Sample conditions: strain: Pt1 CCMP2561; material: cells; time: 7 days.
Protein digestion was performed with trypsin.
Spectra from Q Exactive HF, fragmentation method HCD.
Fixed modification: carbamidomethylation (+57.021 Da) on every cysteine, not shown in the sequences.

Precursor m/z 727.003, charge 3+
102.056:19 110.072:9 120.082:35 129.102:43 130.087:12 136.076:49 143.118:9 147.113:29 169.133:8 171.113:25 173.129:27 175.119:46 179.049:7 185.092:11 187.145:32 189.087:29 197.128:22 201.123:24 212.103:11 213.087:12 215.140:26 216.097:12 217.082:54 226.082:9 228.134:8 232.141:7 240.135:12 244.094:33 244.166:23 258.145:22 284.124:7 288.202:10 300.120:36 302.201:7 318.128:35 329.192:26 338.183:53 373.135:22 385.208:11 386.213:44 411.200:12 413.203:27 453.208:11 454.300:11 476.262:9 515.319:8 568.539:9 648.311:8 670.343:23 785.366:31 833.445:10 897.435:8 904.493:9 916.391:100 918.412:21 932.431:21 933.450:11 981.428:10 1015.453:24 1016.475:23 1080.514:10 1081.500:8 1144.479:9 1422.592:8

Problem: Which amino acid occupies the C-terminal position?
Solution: The residue is arginine (R).

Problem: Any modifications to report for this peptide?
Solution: No modification to report.

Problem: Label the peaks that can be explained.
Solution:
102.056 E immonium
110.072 H immonium
136.076 Y immonium
175.119 y(1)
189.087 a(2)
217.082 b(2)
228.134 int(VAG)
300.120 b(3)-H2O
318.128 b(3)
338.183 y(2)
413.203 b(4)-H2O
453.208 y(3)
916.391 y(7)
1015.453 y(8)
1422.592 y(11)

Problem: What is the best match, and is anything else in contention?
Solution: SETLVAGVDYEVPNHDDYR (99%)

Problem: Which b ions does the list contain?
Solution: b2 and b3.

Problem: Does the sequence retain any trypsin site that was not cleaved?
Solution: There are none.